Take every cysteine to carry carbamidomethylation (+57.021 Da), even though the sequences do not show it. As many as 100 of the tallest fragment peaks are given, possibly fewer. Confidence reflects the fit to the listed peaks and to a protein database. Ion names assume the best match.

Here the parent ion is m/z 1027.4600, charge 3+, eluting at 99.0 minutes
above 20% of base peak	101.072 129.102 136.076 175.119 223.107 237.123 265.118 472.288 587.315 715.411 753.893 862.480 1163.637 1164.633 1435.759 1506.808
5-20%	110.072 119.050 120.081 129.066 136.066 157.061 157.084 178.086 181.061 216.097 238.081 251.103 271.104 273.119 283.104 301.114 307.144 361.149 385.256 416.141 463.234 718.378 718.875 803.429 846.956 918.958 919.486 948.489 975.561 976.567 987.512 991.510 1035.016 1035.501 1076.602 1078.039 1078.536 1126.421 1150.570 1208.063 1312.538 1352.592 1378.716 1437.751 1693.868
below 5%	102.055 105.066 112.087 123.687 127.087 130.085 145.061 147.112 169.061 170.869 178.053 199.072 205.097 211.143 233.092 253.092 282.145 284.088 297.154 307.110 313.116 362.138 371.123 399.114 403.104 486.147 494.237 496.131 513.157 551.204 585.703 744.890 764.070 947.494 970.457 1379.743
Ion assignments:
y1 +R: 175.119
y3 +PL: 385.256
y4 +S: 472.288
y5 +D: 587.315
y6 +K: 715.411
y7 +F: 862.480
y8 +L: 975.561
y9 +T: 1076.602
y10 +S: 1163.637
y12 +SQ: 1378.716
y13 +G: 1435.759
y13++: 718.378
y14 +A: 1506.808
y14++: 753.893
y15++ +V: 803.429
y16++ +S: 846.956
y18++ +GS: 918.958
y19++ +G: 947.494
y22++ +SSS: 1078.039
b2 +YS: 251.103
b5 +QGD: 551.204
y14-H2O++: 744.890
b2-H2O: 233.092
b3-H2O: 361.149
b3-NH3: 362.138
a2: 223.107
int. AG: 129.066
int. GS: 145.061
int. PL: 211.143
int. SQ: 216.097
int. SQG: 273.119
int. QGD: 301.114
int. QGDD: 416.141
immonium Q: 101.072
immonium R-NH3: 112.087
immonium F: 120.081
immonium Y: 136.076
y13++ M+1: 718.875
y8 M+1: 976.567
y22++ M+1: 1078.536
y10 M+1: 1164.633
Leading candidate: YSQGDDDGSSSSGGSSVAGSQSTLFKDSPLR isolated at M+1
ID confidence: 85%
Mods: none
Elemental formula: C125H195N37O54
Source protein: SUN domain-containing protein 2 (SUN2, Q9UH99)

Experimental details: Taxonomy: Homo sapiens. Sample details: material: peripheral blood mononuclear cells; treatment: inflammatory stimulation plus dexamethasone; extract: nuclear proteins; method: Q Exactive LC-MS/MS. Proteins were cut into peptides with trypsin. Tandem mass spectra were obtained by HCD.